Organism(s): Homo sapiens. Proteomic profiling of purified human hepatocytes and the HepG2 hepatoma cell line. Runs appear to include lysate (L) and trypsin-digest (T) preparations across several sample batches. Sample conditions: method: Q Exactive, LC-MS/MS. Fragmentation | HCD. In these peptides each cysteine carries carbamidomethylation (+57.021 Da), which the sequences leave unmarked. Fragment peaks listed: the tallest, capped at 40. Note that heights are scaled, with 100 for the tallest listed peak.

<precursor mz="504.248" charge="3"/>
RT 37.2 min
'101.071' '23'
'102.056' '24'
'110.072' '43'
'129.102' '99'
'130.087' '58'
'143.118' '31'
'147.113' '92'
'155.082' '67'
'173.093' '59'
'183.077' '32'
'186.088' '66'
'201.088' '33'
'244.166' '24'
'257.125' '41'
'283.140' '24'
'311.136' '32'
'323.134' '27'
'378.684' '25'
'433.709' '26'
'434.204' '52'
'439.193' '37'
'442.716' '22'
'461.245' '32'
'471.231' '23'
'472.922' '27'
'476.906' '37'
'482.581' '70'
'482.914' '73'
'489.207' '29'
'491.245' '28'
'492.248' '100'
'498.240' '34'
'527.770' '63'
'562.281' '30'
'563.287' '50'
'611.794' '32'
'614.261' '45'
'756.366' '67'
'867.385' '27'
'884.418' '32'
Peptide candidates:
- EAANAAVQGHASQEK	almost certain
Modified residues: none
Molecular formula: C61H99N21O24
Calculated monoisotopic mass: 1509.7172 Da
Explained intensity: 69%
Bonds covered: 9 of 14
Source protein: Talin-1 (TLN1, Q9Y490)
Order not fixed by the main ion series: E1-A2, A3-N4, G9-H10, S12-E14
Marked peaks: y1 +K 147.113, y4 +SQE 491.245, y5 +A 562.281, y7 +GH 756.366, y7^2 378.684, y8 +Q 884.418, y8^2 442.716, y9^2 +V 492.248, y10^2 +A 527.770, y11^2 +A 563.287, b2 +EA 201.088, y1-H2O 129.102, y1-NH3 130.087, y8-NH3 867.385, y8-H2O^2 433.709, y8-NH3^2 434.204, y12-NH3^2 611.794, b2-H2O 183.077, b5-H2O 439.193, a1 102.056, a2 173.093, precursor-H2O^3 498.240, int(AN) 186.088, int(AAN) 257.125, immonium Q 101.071, immonium H 110.072